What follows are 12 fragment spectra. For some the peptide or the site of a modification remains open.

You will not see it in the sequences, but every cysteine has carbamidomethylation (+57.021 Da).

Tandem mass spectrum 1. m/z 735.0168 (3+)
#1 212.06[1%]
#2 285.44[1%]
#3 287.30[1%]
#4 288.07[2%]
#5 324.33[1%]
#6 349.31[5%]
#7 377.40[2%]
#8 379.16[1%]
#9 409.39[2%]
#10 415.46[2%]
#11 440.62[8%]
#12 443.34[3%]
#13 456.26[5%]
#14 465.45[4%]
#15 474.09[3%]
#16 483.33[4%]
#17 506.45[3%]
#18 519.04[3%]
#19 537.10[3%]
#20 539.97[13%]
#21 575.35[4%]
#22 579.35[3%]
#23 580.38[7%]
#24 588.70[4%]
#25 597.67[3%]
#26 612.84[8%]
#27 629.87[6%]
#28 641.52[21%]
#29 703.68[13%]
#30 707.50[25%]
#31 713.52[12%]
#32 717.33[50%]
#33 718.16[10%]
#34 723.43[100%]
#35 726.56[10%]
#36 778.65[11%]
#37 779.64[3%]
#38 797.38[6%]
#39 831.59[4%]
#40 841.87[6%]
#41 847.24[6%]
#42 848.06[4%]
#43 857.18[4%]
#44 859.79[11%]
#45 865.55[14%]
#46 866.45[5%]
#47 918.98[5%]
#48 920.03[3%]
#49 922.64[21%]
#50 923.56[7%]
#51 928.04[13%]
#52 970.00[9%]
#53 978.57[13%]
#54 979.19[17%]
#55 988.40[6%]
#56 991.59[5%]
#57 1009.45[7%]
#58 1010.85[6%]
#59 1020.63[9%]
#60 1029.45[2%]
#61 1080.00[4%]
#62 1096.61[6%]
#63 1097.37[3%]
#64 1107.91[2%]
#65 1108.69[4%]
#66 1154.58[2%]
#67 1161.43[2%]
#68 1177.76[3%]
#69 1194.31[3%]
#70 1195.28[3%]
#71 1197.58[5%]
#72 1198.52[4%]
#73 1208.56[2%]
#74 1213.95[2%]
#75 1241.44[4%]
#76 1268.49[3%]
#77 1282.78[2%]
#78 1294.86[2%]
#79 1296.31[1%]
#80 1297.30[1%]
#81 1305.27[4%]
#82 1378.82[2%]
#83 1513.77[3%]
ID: TKSENGLEFTSSGSANTE(+14.02)TTK
P(correct): 85%
Peak assignments:
y3	349.31
y11-H2O 2+	539.97
y5-H2O	575.35
b12 2+	641.52
y6	707.50
b14 2+ or b7-NH3	713.52
y7	778.65
y7 M+1	779.64
b8	859.79
y8	865.55
y8 M+1	866.45
y9	922.64
y9 M+1	923.56
b18 2+	928.04
y11	1096.61
y12	1197.58

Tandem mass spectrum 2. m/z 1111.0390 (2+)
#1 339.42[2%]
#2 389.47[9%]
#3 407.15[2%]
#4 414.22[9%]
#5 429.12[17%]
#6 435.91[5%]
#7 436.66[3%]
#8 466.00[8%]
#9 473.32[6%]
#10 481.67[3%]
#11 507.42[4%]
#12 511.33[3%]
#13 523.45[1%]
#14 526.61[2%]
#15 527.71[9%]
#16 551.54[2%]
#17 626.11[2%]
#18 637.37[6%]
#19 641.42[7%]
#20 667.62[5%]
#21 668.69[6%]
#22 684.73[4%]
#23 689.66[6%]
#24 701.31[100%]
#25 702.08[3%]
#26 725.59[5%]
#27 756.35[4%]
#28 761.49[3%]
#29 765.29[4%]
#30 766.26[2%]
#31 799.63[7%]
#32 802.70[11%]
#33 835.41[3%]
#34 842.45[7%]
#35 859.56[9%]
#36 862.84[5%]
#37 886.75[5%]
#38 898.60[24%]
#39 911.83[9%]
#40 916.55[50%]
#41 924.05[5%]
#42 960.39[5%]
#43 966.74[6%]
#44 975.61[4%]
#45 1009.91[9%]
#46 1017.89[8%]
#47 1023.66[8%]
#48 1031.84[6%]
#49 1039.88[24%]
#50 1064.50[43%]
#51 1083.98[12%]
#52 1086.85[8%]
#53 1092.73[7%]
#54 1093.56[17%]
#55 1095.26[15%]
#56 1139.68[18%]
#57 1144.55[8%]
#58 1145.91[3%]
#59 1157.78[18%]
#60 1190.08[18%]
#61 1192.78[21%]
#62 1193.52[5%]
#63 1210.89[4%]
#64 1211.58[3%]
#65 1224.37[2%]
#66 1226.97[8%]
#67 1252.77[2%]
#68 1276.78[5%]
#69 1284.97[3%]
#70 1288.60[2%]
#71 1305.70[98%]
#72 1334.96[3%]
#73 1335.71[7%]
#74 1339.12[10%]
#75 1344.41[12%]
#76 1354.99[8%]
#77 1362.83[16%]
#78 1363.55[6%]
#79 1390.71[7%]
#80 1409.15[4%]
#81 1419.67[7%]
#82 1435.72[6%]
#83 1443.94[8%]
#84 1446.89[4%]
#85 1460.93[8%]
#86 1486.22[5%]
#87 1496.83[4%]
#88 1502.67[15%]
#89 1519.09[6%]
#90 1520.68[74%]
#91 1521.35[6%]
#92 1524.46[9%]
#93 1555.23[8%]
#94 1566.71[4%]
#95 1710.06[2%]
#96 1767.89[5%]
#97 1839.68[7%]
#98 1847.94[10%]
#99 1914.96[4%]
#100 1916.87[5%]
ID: (+42.01)-FGQAATM(+15.99)EGIGAIGGTPPAFNR
P(correct): 40%
Peak assignments:
b4-NH3	429.12
y4	507.42
y6	701.31
b7	765.29
b7 M+1	766.26
y16 2+ or y7	802.70
y8-NH3	842.45
y8	859.56
y9-H2O	898.60
y9	916.55
y19 2+	924.05
b10	1064.50
a11	1093.56
y12-H2O	1139.68
y12	1157.78
b12	1192.78
y13-H2O	1252.77
b13-NH3	1288.60
b13	1305.70
b14	1362.83
b15	1419.67
b16-H2O	1502.67
b16	1520.68
b19-H2O	1767.89
b20-H2O	1914.96

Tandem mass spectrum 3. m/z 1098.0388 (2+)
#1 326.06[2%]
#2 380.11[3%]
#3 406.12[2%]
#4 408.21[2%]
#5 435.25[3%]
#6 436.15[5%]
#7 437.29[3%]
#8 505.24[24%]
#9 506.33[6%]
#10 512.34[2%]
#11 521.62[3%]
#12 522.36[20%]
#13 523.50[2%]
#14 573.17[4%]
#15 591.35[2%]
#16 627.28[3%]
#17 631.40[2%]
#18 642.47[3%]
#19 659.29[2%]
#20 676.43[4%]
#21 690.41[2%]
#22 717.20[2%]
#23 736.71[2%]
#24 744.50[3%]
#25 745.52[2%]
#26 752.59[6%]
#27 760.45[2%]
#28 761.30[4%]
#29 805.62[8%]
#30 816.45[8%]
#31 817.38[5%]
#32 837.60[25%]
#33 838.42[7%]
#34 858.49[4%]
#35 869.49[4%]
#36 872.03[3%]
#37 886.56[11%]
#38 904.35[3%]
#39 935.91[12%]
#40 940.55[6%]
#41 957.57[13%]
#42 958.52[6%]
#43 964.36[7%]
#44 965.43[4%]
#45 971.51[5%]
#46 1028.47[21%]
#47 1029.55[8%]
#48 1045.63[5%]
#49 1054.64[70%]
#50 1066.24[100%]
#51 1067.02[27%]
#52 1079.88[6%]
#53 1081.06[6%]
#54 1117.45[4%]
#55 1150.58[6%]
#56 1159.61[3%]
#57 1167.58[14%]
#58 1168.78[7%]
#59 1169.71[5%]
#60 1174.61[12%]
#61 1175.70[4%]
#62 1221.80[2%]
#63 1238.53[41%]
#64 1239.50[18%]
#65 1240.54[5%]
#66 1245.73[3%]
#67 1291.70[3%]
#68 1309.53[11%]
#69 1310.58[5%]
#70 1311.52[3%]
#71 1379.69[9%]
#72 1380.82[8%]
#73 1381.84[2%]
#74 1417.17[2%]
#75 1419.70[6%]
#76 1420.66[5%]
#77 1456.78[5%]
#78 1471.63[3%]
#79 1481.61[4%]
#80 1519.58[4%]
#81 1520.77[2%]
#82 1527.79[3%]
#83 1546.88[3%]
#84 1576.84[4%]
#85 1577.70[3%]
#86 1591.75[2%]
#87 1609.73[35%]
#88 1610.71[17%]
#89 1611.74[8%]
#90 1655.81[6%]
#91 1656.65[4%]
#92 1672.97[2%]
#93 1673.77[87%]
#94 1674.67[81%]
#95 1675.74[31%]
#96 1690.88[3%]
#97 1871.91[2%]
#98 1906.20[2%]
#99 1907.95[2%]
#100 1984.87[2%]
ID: GPGNPVPGPLAPLPDYM(+15.99)SEE(+14.02)K
P(correct): 50%
Not ruled out: GPGNPVPGPLAPLPDYM(+15.99)SE(+14.02)EK (35%)
Positional isomers that this scan does not fully resolve.
Peak assignments (best match):
b4	326.06
b5-NH3	406.12
b6-NH3	505.24
b6	522.36
b6 M+1	523.50
a7	591.35
b8-NH3	659.29
b8	676.43
y6	816.45
y6 M+1	817.38
y15 2+	837.60
a10	858.49
b10-NH3	869.49
b10	886.56
y17 2+	935.91
b11-NH3	940.55
b11	957.57
b11 M+1	958.52
y8	1028.47
y8 M+1	1029.55
b12	1054.64
b13-NH3	1150.58
b13	1167.58
y10	1238.53
y10 M+1	1239.50
y11-H2O	1291.70
y11	1309.53
y11 M+1	1310.58
b15	1379.69
b15 M+1	1380.82
y14	1576.84
y14 M+1	1577.70
y15-H2O	1655.81
y15-H2O M+1	1656.65
b17-NH3	1672.97
y15	1673.77
y15 M+1	1674.67

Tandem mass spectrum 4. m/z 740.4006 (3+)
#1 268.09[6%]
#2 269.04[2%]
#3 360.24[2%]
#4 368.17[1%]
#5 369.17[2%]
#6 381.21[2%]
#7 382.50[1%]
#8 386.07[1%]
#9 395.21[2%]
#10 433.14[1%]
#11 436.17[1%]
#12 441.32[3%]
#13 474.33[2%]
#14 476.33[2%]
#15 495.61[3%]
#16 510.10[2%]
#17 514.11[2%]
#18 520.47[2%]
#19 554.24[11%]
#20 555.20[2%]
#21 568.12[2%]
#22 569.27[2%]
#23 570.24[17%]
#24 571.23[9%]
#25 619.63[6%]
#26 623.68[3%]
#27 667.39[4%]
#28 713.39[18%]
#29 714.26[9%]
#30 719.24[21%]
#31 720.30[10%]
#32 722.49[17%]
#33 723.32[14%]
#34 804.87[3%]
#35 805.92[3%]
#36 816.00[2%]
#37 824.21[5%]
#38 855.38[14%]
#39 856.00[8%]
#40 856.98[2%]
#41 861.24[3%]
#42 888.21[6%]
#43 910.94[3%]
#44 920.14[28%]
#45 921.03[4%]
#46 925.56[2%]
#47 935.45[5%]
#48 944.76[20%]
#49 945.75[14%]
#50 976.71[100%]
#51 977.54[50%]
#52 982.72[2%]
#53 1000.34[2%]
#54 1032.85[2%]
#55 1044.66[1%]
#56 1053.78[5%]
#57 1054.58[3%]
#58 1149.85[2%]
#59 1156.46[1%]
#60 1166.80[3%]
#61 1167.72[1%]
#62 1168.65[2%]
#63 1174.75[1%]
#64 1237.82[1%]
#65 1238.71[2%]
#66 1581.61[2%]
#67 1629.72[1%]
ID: (+26.02)-LQLETEIEALKEELLFM(+15.99)K
P(correct): 85%
Peak assignments:
b2	268.09
b3	381.21
y3	441.32
y4	554.24
y4 M+1	555.20
y10 2+	619.63
y5	667.39
b6-H2O	722.49
y13 2+	804.87
y14 2+	855.38
y15-H2O 2+	910.94
y15 2+	920.14
y7	925.56
y16 2+	976.71

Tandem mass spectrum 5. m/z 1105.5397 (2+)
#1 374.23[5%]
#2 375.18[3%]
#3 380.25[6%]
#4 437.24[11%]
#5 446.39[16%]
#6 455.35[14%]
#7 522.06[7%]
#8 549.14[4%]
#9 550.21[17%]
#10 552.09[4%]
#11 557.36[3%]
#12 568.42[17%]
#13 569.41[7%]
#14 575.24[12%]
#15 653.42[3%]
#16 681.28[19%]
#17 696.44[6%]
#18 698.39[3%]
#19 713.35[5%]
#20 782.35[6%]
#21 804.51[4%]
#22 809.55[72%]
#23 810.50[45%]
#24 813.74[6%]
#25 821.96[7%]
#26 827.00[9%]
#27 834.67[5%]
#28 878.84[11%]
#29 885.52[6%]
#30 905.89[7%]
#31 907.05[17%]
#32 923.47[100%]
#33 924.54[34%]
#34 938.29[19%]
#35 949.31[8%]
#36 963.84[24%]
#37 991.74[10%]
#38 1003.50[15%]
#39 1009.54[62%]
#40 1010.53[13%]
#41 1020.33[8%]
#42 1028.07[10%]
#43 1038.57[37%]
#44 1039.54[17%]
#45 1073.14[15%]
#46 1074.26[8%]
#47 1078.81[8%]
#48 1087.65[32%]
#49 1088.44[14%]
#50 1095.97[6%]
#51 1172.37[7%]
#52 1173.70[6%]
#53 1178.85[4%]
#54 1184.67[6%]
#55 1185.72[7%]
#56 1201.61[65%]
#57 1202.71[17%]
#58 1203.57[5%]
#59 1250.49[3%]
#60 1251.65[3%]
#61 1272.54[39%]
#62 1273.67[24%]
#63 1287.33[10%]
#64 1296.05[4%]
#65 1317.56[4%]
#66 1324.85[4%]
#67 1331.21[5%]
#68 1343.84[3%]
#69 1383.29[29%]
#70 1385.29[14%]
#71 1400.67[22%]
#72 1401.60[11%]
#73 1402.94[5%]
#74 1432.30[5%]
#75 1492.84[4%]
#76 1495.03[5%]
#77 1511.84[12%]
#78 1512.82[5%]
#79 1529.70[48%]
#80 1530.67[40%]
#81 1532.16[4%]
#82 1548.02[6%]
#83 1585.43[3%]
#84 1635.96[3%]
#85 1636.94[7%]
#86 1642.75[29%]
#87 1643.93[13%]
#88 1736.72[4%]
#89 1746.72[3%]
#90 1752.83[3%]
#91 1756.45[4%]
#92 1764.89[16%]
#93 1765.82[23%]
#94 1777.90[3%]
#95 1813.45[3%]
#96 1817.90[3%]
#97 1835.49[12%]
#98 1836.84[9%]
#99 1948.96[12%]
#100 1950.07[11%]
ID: (+26.02)-EELGLIEQAYDNPHEALSR
P(correct): 90%
Peak assignments:
b3-H2O	380.25
b4-H2O	437.24
y4	446.39
b4	455.35
b5-H2O	550.21
y5-H2O	557.36
b5	568.42
b5 M+1	569.41
y5	575.24
a6	653.42
b6	681.28
a7	782.35
y7	809.55
y14 2+	821.96
y15 2+	878.84
y16 2+	907.05
y8	923.47
y8 M+1	924.54
b8	938.29
y17 2+	963.84
b9	1009.54
b9 M+1	1010.53
y18 2+	1028.07
y9	1038.57
y9 M+1	1039.54
y10-NH3	1184.67
y10	1201.61
y10 M+1	1202.71
y11	1272.54
y11 M+1	1273.67
y12	1400.67
y13-H2O	1511.84
y13	1529.70
y13 M+1	1530.67
b14	1635.96
y14	1642.75
y14 M+1	1643.93
b15-H2O	1746.72
b15	1764.89
b16-H2O	1817.90
b17	1948.96
b17 M+1	1950.07

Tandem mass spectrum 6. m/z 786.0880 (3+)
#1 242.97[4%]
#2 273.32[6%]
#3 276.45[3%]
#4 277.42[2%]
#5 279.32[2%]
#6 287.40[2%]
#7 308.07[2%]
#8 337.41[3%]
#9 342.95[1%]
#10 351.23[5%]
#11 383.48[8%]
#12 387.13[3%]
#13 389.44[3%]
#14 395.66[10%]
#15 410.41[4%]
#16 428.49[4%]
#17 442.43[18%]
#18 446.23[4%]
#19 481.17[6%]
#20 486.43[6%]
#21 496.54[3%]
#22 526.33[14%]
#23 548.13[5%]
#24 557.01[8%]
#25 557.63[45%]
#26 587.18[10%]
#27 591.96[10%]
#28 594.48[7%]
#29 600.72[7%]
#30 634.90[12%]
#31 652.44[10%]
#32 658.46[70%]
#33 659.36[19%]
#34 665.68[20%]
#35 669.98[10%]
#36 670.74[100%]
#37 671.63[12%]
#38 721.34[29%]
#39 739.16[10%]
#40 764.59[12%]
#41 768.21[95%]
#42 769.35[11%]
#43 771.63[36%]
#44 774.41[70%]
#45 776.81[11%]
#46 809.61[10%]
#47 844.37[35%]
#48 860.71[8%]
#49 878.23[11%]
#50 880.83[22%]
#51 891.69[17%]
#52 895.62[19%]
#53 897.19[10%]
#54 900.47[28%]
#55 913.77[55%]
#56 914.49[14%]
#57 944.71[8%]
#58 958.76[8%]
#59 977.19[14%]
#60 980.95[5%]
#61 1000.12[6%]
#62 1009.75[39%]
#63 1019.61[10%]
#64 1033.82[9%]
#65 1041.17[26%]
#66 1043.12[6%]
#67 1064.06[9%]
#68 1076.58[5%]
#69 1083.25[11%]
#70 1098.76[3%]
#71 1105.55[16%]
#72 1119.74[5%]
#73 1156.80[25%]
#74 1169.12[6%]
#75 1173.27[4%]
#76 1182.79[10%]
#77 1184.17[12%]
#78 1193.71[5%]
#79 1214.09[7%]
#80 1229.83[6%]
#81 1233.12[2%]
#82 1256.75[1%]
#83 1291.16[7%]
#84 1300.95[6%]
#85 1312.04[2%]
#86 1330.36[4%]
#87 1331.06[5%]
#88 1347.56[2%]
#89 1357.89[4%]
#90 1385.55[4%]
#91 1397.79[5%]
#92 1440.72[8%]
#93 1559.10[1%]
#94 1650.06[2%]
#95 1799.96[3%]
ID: unassigned

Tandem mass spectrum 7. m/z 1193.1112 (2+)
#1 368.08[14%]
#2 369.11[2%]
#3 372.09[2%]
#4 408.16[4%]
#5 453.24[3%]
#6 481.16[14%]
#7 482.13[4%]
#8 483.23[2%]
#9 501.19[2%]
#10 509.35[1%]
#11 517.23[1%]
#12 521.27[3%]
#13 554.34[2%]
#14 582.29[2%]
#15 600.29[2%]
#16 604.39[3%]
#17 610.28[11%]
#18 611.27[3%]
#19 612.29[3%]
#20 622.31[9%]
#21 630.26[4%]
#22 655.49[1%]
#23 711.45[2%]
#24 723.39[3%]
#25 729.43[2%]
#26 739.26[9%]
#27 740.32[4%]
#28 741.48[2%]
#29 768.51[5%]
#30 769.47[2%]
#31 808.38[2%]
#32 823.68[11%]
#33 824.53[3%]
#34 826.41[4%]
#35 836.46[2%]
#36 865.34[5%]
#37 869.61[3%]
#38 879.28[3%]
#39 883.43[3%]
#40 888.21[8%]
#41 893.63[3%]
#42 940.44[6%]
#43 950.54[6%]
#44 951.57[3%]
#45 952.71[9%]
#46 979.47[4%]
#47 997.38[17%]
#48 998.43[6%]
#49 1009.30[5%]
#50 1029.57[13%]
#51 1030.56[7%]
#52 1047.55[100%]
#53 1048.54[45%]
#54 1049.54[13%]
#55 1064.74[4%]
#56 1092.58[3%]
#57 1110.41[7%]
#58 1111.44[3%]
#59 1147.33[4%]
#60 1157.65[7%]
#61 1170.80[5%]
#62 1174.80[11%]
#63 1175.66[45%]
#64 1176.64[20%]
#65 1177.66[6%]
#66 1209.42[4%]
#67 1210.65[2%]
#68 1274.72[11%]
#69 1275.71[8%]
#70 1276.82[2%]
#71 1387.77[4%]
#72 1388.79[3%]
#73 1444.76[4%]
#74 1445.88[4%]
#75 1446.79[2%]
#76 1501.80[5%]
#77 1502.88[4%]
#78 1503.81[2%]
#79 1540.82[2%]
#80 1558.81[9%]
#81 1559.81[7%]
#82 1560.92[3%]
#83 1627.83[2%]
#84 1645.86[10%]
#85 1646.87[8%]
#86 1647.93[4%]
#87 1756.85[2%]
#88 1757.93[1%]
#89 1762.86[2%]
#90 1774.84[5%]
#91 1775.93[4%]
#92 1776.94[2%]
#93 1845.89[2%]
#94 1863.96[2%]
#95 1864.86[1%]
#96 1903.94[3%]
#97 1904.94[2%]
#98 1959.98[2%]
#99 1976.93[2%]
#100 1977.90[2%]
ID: NHRTTE(+14.02)AEPKPLEEPKHETK
P(correct): 15%
Not ruled out: NHRTTEAEPK(+14.02)PLEEPKHETK (10%); NHRTTEAE(+14.02)PKPLEEPKHETK (5%)
Positional isomers that this scan does not fully resolve.
Peak assignments (best match):
b3	408.16
a4	481.16
a5	582.29
y10 2+	604.39
b5	610.28
b5 M+1	611.27
y6	739.26
y6 M+1	740.32
y8-H2O	979.47
y8	997.38
y8 M+1	998.43
y9-H2O	1092.58
y9	1110.41
y9 M+1	1111.44
y17-H2O	1959.98

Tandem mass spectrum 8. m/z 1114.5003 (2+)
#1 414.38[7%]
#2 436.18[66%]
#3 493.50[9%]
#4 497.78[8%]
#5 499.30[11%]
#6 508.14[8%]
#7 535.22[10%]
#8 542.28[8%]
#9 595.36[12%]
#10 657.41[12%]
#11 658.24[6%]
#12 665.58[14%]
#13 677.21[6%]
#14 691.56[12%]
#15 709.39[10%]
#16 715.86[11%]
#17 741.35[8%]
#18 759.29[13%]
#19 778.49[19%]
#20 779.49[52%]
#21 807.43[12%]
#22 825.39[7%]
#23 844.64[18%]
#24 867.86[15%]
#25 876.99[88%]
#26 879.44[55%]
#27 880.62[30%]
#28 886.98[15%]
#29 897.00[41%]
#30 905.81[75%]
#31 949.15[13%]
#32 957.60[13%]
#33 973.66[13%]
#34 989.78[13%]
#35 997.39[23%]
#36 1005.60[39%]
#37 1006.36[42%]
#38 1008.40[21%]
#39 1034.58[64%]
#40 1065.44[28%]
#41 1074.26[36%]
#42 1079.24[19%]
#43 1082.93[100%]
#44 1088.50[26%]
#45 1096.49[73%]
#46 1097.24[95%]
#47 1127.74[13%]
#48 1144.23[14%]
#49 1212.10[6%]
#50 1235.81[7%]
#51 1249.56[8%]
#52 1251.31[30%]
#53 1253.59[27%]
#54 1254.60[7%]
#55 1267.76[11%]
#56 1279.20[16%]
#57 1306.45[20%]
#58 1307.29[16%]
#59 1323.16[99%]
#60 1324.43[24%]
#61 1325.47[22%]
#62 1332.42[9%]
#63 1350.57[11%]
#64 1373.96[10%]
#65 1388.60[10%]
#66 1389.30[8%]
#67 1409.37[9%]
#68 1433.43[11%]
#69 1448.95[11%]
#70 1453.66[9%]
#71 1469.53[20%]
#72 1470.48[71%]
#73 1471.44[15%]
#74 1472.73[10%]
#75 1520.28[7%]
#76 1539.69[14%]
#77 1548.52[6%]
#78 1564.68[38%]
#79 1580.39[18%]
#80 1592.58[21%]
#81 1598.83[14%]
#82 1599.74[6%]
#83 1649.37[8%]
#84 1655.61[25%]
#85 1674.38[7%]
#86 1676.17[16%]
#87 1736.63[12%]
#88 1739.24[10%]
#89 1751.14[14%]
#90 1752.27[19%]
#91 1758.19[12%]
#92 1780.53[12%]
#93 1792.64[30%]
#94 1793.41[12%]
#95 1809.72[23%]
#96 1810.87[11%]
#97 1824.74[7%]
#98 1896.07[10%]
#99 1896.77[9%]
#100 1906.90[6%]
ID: AM(+15.99)LSGPGQFAEN(+0.98)ETNEVNFR
P(correct): 60%
Not ruled out: AM(+15.99)LSGPGQ(+0.98)FAENETNEVNFR (25%)
Positional isomers that this scan does not fully resolve.
Peak assignments (best match):
y3	436.18
y4	535.22
b8-NH3	741.35
y6	778.49
y15 2+	876.99
y7	879.44
y7 M+1	880.62
y16 2+	905.81
y17 2+	949.15
y18 2+	1005.60
y8	1008.40
y19 2+	1079.24
y11-NH3	1306.45
y11-NH3 M+1	1307.29
b13-NH3	1332.42
b14-NH3	1433.43
y12	1470.48
y12 M+1	1471.44
b15	1564.68
y13	1598.83
y13 M+1	1599.74
y14	1655.61
b17	1792.64
y16	1809.72
y16 M+1	1810.87
y17	1896.77
b18	1906.90

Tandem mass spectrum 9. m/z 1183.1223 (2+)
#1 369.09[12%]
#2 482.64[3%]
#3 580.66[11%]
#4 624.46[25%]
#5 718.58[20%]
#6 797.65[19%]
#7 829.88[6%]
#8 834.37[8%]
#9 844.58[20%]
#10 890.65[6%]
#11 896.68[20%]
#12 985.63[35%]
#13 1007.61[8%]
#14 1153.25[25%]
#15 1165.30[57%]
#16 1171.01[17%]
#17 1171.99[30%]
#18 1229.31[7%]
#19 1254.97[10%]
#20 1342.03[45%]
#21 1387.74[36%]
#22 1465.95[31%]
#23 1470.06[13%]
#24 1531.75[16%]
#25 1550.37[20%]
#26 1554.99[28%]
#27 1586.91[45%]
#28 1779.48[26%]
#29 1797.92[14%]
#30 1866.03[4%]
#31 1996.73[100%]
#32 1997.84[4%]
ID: (+42.01)-LAAAISEVVSQTPASTTQAGAPPR
P(correct): 30%
Peak assignments:
y3 or b4	369.09
b5	482.64
b8 or y8	797.65
y17 2+	834.37
b9	896.68
y10	985.63
y13	1254.97
y15	1470.06
b18	1797.92
y19-H2O	1866.03
y20 or b21	1996.73

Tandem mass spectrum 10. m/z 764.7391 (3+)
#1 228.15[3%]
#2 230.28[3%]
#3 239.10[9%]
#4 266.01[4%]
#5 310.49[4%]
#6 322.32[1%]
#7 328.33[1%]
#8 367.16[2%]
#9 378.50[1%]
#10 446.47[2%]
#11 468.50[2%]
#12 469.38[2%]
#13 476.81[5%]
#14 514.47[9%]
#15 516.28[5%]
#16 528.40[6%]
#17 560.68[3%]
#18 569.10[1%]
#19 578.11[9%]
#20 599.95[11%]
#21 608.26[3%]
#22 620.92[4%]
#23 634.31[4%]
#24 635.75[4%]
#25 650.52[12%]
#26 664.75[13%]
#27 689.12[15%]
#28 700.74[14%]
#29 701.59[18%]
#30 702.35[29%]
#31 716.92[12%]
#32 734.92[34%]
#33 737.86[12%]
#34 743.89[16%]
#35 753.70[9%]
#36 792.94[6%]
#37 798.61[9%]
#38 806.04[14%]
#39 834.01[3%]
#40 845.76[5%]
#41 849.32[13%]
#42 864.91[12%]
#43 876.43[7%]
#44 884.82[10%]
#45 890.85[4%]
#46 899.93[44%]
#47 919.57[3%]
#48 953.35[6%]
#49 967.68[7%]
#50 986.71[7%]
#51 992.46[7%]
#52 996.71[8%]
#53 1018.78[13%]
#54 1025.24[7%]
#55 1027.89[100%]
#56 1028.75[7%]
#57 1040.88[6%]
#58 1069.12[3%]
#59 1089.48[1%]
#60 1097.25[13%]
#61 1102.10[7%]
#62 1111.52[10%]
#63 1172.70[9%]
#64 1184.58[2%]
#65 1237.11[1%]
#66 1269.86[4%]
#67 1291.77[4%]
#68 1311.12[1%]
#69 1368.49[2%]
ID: (+26.02)-VLAGQTLDINM(+15.99)AGEPKPDRPK
P(correct): 25%
Peak assignments:
b2	239.10
b4	367.16
b11 2+	599.95
y13 2+	734.92
y15 2+	849.32
y16 2+	899.93
b9-H2O	919.57
y19-H2O 2+	1018.78
b19 2+	1025.24
y19 2+	1027.89

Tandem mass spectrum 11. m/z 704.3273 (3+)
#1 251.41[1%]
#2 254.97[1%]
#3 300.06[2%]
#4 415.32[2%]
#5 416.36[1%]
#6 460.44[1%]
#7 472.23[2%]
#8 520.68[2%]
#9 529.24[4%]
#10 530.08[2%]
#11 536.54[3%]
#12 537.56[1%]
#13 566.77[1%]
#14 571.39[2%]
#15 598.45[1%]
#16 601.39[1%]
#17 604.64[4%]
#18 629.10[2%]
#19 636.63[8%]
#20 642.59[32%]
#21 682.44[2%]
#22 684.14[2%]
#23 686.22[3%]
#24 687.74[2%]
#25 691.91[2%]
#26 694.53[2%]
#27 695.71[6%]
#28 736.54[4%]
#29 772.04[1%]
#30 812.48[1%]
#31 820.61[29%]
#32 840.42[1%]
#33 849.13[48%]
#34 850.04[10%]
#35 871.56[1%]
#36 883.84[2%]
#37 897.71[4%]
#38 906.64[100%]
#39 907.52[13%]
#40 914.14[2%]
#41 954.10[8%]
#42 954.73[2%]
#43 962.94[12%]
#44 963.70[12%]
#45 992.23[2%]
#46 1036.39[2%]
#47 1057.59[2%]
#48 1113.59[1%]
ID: DALDGPAAEAE(+14.02)PEHSFDGLR
P(correct): 65%
Not ruled out: DALDGPAAE(+14.02)AEPEHSFDGLR (20%)
Positional isomers that this scan does not fully resolve.
Peak assignments (best match):
y9 2+	529.24
y17 3+	604.64
y11 2+ or y18-H2O 3+	636.63
y18 3+	642.59
y12-H2O 2+	691.91
y13 2+	736.54
y15 2+	820.61
y16 2+	849.13
y17 2+	906.64
y18-H2O 2+	954.10
y18 2+	962.94
y9	1057.59

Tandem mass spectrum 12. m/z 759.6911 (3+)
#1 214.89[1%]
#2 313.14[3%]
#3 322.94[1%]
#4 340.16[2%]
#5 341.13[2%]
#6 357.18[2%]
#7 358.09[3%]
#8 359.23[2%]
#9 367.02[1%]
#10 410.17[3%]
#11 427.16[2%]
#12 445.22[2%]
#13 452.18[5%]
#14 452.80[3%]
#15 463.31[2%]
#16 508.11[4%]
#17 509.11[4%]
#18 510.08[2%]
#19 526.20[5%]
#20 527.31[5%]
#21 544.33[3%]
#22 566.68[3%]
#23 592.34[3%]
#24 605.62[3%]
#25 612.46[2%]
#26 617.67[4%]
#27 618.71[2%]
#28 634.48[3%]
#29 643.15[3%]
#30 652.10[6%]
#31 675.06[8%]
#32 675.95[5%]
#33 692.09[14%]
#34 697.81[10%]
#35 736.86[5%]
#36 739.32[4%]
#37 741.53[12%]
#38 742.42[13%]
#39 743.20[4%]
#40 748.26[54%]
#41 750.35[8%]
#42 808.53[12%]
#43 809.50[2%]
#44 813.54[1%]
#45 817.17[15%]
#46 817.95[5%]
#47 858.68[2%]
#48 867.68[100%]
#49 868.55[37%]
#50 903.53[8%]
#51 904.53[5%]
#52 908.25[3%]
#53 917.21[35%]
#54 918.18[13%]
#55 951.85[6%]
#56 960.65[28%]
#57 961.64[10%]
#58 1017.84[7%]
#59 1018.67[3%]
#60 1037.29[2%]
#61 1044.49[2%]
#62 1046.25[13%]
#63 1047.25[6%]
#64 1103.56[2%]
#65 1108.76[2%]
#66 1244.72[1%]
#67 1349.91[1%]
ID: ADGNSVTQGVDTTQPSKQSNN(+0.98)K
P(correct): 30%
Not ruled out: ADGNSVTQGVDTTQPSKQ(+0.98)SNNK (30%); ADGNSVTQGVDTTQPSKQSN(+0.98)NK (30%)
Positional isomers that this scan does not fully resolve.
Peak assignments (best match):
b4	358.09
y4	463.31
b6-H2O	526.20
b6-NH3	527.31
b6	544.33
y12 2+	675.06
y20-H2O 3+ or y20-NH3 3+	692.09
y20 3+	697.81
y15 2+	817.17
y16 2+	867.68
y8	903.53
y8 M+1	904.53
y17 2+	917.21
y18 2+	960.65
y19 2+	1017.84
b11	1044.49
y20 2+	1046.25

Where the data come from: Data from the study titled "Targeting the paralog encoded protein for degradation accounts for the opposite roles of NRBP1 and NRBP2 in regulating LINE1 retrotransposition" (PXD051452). Sampled organism(s): Homo sapiens. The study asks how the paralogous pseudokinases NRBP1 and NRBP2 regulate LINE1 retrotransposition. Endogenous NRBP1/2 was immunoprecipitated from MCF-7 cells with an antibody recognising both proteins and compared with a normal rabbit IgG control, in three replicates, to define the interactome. Enzyme: trypsin. Expect fragment mass errors of up to 0.5 m/z.